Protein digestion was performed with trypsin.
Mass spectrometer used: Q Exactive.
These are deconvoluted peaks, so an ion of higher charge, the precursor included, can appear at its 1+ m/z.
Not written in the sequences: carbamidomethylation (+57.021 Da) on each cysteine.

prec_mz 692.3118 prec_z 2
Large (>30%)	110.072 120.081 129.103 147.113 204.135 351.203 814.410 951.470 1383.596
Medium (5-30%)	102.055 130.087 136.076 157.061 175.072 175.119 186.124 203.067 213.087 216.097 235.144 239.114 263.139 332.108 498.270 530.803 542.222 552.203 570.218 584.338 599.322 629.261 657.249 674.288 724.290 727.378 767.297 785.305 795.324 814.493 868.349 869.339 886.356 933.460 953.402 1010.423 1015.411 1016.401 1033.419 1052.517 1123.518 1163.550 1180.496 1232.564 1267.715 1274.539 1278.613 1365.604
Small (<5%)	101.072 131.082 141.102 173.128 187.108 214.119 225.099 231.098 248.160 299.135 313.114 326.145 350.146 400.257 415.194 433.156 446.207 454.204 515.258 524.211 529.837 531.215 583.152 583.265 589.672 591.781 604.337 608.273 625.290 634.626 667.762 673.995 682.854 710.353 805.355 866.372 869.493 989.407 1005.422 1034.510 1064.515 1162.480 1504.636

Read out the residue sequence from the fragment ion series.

The precursor at m/z 692.3118, charge 2+, has a neutral mass of 1382.609 Da.

y series, C-terminal end first, starting from the mass of water plus a proton (19.018):
y1 147.113: +128.095 = K
y2 204.135: +57.022 = G
y3 351.203: +147.068 = F
y4 498.270: +147.067 = F
y5 599.322: +101.052 = T
y6 727.378: +128.056 = Q
y7 814.410: +87.032 = S
y8 951.470: +137.060 = H
y9 1052.517: +101.047 = T
How far from the last y ion to MH+? 331.10 = an open gap

Reading the b ions from the N-terminus, with a proton (1.007) as the start:
b2 203.067: +202.060 = a gap that fits A + M, or D + S (order open)
b3 332.108: +129.041 = E
b4 433.156: +101.048 = T
b5 570.218: +137.062 = H
b6 657.249: +87.031 = S
b7 785.305: +128.056 = Q
b8 886.356: +101.051 = T
b9 1033.419: +147.063 = F
b10 1180.496: +147.077 = F
Subtracting water and the last b ion from MH+: 185.11 = a gap that fits G + K (order open)

Reading, N- to C-terminus: (202.060 Da)ETHSQTFFGK (unresolved stretches are given as masses).

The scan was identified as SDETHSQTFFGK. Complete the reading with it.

SD weighs 202.059, for the gap of 202.060.
Its calculated mass is 1382.610 Da, and the precursor gives 1382.609.

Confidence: firm
Ions assigned: imm. Q at 101.072; imm. E at 102.055; imm. H at 110.072; imm. F at 120.081; y1-18 at 129.103; y1-17 at 130.087; y1 at 147.113; a2 at 175.072; y2-18 at 186.124; y2-17 at 187.108; b2 at 203.067; y2 at 204.135; internal-ET-18 at 213.087; internal-SQ at 216.097; internal-HS at 225.099; internal-ET at 231.098; internal-TH at 239.114; internal-THS at 326.145; b3 at 332.108; y3 at 351.203; b4 at 433.156; internal-THSQ at 454.204; y4 at 498.270; a5 at 542.222; b5-18 at 552.203; b5 at 570.218; y5 at 599.322; b6 at 657.249; y6-17 at 710.353; y6 at 727.378; b7-18 at 767.297; b7 at 785.305; y7 at 814.410; b8-18 at 868.349; b8 at 886.356; y8-18 at 933.460; y8 at 951.470; a9 at 1005.422; b9-18 at 1015.411; b9-17 at 1016.401; b9 at 1033.419; y9-18 at 1034.510; y9 at 1052.517; b10-18 at 1162.480; y10-18 at 1163.550; b10 at 1180.496